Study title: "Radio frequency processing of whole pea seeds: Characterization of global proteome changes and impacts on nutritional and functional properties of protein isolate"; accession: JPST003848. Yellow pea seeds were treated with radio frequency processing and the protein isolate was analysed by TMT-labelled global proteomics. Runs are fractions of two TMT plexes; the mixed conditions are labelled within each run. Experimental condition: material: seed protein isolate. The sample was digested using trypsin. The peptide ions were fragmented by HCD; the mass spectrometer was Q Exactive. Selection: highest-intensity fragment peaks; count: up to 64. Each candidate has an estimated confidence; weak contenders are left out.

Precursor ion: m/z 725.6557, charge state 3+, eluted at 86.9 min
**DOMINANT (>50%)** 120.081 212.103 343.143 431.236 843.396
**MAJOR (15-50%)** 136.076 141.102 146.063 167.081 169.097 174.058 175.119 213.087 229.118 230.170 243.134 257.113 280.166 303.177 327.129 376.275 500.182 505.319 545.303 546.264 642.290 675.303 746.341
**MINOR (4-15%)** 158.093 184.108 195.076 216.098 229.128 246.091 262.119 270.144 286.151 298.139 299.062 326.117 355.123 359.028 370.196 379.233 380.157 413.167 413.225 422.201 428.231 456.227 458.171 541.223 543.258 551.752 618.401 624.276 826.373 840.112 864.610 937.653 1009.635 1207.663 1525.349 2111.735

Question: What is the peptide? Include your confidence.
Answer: (ac)-MDPNMIADMASLPAEDQQR (confidence 99%)

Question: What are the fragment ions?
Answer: a(1) 146.06, y(1)-NH3 158.09, b(1) 174.06, y(1) 175.12, y(2)-NH3 286.15, PAE internal 298.14, y(2) 303.18, DPN internal 327.13, PNM internal 343.14, PAED internal 413.17, y(3)-H2O 413.23, y(7)²⁺ 422.20, y(3) 431.24, PNMI internal 456.23, DPNM internal 458.17, b(4) 500.18, PAEDQ internal 541.22, y(4) 546.26, PNMIAD internal 642.29, y(5) 675.30, y(6) 746.34, y(7)-NH3 826.37, y(7) 843.40

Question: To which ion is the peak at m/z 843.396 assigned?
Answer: m/z 843.396 represents y(7), namely the last 7 residues (PAEDQQR), charge 1+.

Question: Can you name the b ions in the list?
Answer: b1 and b4.

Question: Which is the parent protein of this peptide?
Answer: Uncharacterized protein (KIW84_060109, A0A9D4W0G5, Pisum sativum), residues 69 to 87 (not unique: other genes encoding it, 1).

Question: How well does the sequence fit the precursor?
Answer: Calculated m/z: 725.6554; error: +0.5 ppm.